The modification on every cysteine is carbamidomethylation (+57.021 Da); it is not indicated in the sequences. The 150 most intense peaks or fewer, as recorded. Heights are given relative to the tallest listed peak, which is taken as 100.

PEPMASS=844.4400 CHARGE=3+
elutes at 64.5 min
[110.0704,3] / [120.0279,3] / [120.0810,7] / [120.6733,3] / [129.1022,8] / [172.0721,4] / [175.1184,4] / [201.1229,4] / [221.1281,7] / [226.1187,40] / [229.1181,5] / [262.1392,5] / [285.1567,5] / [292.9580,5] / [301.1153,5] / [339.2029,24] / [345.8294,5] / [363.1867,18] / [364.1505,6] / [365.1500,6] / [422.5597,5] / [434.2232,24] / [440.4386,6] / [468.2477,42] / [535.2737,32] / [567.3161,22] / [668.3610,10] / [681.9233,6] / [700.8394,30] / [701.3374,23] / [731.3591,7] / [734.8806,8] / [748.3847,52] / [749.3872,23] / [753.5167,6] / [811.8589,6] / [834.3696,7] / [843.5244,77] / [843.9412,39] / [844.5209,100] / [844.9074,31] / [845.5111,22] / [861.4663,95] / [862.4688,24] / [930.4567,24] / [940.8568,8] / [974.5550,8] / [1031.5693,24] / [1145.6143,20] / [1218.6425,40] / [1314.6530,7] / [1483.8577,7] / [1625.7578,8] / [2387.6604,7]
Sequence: GVPQIEVTFDIDANGILNVTATDK isolated at M+1
Probability correct: 90%
Chemical formula: C111H180N28O39
Intensity explained: 51%
Cleavages seen: 10 of 23
Precursor neutral mass: 2530.298 Da (M+1 peak)
Annotation: y2+ = 262.1392 | y3+ = 363.1867 | y4+ = 434.2232 | y5+ = 535.2737 | y7+ = 748.3847 | y8+ = 861.4663 | y9+ = 974.5550 | y10+ = 1031.5693 | y11+ = 1145.6143 | b12+ = 1314.6530 | y7-NH3+ = 731.3591 | a2+ = 129.1022 | internal NG = 172.0721 | internal VT = 201.1229 | internal PQ = 226.1187 | internal EV = 229.1181 | internal NGI = 285.1567 | internal DAN = 301.1153 | internal PQI = 339.2029 | internal TFD = 364.1505 | internal PQIE = 468.2477 | internal PQIEV = 567.3161 | internal PQIEVT = 668.3610 | immonium F = 120.0810 | y7+ M+1 = 749.3872 | y8+ M+1 = 862.4688

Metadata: Material from Homo sapiens was analysed. Protease used: trypsin. The fragmentation method was HCD.